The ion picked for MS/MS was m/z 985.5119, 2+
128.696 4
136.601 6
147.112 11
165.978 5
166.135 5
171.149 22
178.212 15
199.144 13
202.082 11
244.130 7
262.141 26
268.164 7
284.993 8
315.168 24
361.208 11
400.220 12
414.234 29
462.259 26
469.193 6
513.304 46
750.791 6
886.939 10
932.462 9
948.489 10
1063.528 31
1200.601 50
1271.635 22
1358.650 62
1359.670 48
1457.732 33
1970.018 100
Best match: VVSNLVSAHDANSTLTVDK
Match confidence: very high, 99%
Mods: none
Chemical formula: C83H140N24O31
Monoisotopic mass: 1969.0116 Da
Cleavages seen: 12 of 18
Neutral mass: 1969.009 Da
Order not shown by the fragments: S3-N4, A11-L15
Annotated peaks: 147.11 y1; 262.14 y2; 361.21 y3; 462.26 y4; 948.49 y9; 1063.53 y10; 1200.60 y11; 1271.64 y12; 1358.65 y13; 1457.73 y14; 199.14 b2; 400.22 b4; 513.30 b5; 244.13 y2-H2O; 268.16 b3-H2O; 171.15 a2; 1970.02 prec; 202.08 internal SN; 315.17 internal SNL; 414.23 internal VSNL

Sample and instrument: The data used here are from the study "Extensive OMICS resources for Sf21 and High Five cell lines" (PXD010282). The study covers Spodoptera frugiperda and Trichoplusia ni. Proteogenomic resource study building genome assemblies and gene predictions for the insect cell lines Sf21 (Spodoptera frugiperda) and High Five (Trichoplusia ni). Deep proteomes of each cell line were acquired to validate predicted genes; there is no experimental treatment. The sample: strain: High Five; material: cells; extract: tryptic peptides, high pH reversed-phase prefractionated; method: MaxQuant Andromeda peak list, HCD FTMS. Proteolysis: trypsin. Where isotope peaks gave a fragment's charge, it was converted to its singly charged m/z.